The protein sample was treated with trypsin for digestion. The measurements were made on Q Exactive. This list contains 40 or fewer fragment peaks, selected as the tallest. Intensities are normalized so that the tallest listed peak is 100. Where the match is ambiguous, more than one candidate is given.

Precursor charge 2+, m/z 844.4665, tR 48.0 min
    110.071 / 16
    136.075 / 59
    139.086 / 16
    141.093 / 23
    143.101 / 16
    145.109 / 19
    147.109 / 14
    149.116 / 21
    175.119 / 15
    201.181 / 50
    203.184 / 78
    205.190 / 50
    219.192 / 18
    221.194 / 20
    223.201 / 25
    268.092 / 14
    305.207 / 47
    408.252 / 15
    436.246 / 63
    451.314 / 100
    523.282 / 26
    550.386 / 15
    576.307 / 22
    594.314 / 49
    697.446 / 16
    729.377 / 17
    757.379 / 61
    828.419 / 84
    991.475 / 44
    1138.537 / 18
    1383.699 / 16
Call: (+304.21)-MSAYAYFVK(+304.21) (99%)
Theoretical neutral mass: 1686.9265 Da | Mass error: -4.8 ppm | Explained intensity: 59% | Bond coverage: 8 of 8 | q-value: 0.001 | From protein: High-mobility group box 3b (HMGB3b, V5IZ98) | Position in protein: 13-21 | Species: Ctenopharyngodon idella | Observed mass: 1686.918 Da
Marked peaks:
    110.071 / 16 unassigned
    136.075 / 59 imm. Y
    139.086 / 16 unassigned
    141.093 / 23 unassigned
    143.101 / 16 unassigned
    145.109 / 19 unassigned
    147.109 / 14 unassigned
    149.116 / 21 unassigned
    175.119 / 15 unassigned
    201.181 / 50 unassigned
    203.184 / 78 unassigned
    205.190 / 50 unassigned
    219.192 / 18 unassigned
    221.194 / 20 unassigned
    223.201 / 25 unassigned
    268.092 / 14 unassigned
    305.207 / 47 whole tag
    408.252 / 15 a1
    436.246 / 63 b1
    451.314 / 100 y1
    523.282 / 26 b2
    550.386 / 15 y2
    576.307 / 22 b3-H2O
    594.314 / 49 b3
    697.446 / 16 y3
    729.377 / 17 unassigned
    757.379 / 61 b4
    828.419 / 84 b5
    991.475 / 44 b6
    1138.537 / 18 b7
    1383.699 / 16 unassigned